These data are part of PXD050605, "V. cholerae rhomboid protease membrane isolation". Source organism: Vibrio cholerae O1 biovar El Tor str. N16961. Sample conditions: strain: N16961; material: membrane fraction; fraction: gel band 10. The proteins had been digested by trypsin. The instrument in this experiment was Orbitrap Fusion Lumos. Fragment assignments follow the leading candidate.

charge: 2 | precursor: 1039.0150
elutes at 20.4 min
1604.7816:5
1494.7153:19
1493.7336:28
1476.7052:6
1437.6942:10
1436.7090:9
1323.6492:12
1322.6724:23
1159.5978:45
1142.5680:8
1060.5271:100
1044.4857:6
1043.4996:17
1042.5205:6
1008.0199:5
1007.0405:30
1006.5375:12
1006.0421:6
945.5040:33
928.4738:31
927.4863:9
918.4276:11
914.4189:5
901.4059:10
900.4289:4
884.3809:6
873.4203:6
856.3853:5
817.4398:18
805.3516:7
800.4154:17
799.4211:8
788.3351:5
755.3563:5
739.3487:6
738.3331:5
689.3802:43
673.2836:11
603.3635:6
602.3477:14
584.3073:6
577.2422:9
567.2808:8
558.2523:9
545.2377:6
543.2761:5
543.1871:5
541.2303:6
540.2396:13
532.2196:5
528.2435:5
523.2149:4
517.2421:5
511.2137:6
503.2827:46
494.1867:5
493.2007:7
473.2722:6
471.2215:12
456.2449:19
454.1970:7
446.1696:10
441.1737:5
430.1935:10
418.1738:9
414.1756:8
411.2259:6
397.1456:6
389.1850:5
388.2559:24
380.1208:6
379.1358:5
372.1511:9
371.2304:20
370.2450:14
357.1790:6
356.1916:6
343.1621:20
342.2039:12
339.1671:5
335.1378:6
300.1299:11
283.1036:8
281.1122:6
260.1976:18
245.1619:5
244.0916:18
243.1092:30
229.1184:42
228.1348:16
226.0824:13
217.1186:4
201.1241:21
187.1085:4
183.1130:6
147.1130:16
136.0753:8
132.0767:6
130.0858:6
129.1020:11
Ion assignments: y9 1060.5271, y4 503.2827, y10 1159.5978, y6 689.3802, b2 229.1184, y8 945.5040, y8-17 928.4738, int NQ 243.1092, y13 1493.7336, y3 388.2559, y11 1322.6724, a2 201.1241, y3-17 371.2304, int DIN 343.1621, b4 456.2449, int DQ 244.0916, y7 817.4398, y2 260.1976, y7-17 800.4154, y9-17 1043.4996, y1 147.1130, int IN 228.1348, y3-18 370.2450, y5 602.3477, b3 342.2039, int DINQ 471.2215, int NQG 300.1299, y1-18 129.1020, b8 918.4276, b8-17 901.4059, int QSVD 430.1935, y8-18 927.4863, int DQQ 372.1511, y12 1436.7090, b5-17 567.2808, int NQGN 414.1756, y7-18 799.4211, y10-17 1142.5680, immonium Y 136.0753, int INQ 356.1916, int GNY 335.1378, int DQL 357.1790, y9-18 1042.5205, b5 584.3073, y13-17 1476.7052, y1-17 130.0858, y14-17 1604.7816, b7-17 738.3331, b7 755.3563, b8-18 900.4289, int SV 187.1085
Best match: IDINQGNYVDQQSVDQLK - 99%
Mods: none
Formula: C88H141N25O33
Matched intensity: 71%
Cleavages seen: 16 of 17
Protein's organism: Vibrio cholerae
Measured neutral mass: 2076.015 Da
Residues whose order the peaks leave open: I1-D2